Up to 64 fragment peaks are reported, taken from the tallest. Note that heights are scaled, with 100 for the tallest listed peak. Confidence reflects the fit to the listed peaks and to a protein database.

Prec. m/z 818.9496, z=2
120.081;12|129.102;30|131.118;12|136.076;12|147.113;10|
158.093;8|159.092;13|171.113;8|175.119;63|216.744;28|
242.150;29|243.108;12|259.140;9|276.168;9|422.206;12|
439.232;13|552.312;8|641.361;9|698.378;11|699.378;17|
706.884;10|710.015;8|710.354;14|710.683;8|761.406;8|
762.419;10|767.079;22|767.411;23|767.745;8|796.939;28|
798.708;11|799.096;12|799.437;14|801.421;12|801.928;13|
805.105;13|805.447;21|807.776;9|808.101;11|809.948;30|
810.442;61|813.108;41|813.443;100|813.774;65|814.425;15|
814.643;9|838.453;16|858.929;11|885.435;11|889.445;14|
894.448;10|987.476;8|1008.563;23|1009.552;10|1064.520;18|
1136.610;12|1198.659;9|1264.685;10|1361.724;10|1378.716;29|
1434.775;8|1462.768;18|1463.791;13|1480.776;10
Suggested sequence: IQNGAQGIRFIYTR
Confidence in the match: almost certain
Alternatives: nothing close
Modified residues: none; Molecular formula: C73H117N23O20; Monoisotopic mass: 1635.8845 Da; Precursor mass error: +0.1 ppm; Explained intensity: 40%; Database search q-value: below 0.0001; Protein: Heterogeneous nuclear ribonucleoprotein H (Hnrnph1, O35737); Residues: 36-49; Measured neutral mass: 1635.885 Da; Order not shown by the fragments: G4-R9
Fragment annotation: 175.119 y1, 276.168 y2, 439.232 y3, 552.312 y4, 699.378 y5, 641.361 y11++, 698.378 y12++, 762.419 y13++, 242.150 b2, 1198.659 b11, 1361.724 b12, 1462.768 b13, 158.093 y1-NH3, 259.140 y2-NH3, 422.206 y3-NH3, 838.453 y6-NH3, 1008.563 y8-NH3, 1136.610 y9-NH3, 1264.685 y11-NH3, 1378.716 y12-NH3, 809.948 parent-H2O++, 810.442 parent-NH3++, 243.108 internal NGA, 120.081 F immonium, 136.076 Y immonium

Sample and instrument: In terms of species, the sample is from Mus musculus. Recorded for this sample: strain: NRAS-mutated mouse melanoma cells; material: cultured melanoma cells; medium: HAM F-12 with 10% fetal bovine serum; extract: anti-ARAF immunoprecipitation, on-bead tryptic digest. Protease: trypsin. Acquired on Q Exactive HF-X with HCD.